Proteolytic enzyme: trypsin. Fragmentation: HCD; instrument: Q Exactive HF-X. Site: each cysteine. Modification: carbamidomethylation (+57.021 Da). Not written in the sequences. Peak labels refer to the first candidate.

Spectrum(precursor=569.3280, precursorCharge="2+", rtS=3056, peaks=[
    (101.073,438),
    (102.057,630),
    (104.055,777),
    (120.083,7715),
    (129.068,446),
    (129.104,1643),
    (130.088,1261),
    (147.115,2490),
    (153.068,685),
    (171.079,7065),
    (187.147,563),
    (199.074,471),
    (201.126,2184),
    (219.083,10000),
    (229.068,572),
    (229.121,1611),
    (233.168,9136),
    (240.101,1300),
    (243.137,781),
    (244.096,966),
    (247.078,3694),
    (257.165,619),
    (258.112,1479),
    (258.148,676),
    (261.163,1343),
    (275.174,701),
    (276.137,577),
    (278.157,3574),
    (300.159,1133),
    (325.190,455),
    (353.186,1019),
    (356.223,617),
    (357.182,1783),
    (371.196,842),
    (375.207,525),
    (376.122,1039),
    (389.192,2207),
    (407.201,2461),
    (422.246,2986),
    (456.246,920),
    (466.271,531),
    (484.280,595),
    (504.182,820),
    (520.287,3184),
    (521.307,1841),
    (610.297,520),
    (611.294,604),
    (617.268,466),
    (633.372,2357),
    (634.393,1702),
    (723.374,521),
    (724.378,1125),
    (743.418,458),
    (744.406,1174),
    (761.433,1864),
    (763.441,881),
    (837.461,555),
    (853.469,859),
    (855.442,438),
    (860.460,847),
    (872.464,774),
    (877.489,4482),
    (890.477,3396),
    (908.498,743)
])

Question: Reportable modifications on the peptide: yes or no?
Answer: Negative.

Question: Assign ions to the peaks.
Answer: 147.12 -> y1 +K, 275.17 -> y2 +Q, 422.25 -> y3 +F, 763.44 -> y6 +ELV, 877.49 -> y7 +N, 261.16 -> b2 +FI, 375.21 -> b3 +N, 129.10 -> y1-H2O, 130.09 -> y1-NH3, 257.17 -> y2-H2O, 258.15 -> y2-NH3, 860.46 -> y7-NH3, 233.17 -> a2, 357.18 -> int. INE, 101.07 -> immonium Q, 102.06 -> immonium E, 120.08 -> immonium F

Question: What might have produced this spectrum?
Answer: FINELVFQK [firm, 99%]
Likely co-fragmented peptide: DMEQIIEMK (2+, m/z 568.78): 247.08 -> b2, 278.16 -> y2, 376.12 -> b3, 407.20 -> y3, 504.18 -> b4, 520.29 -> y4, 617.27 -> b5, 633.37 -> y5, 761.43 -> y6, 890.48 -> y7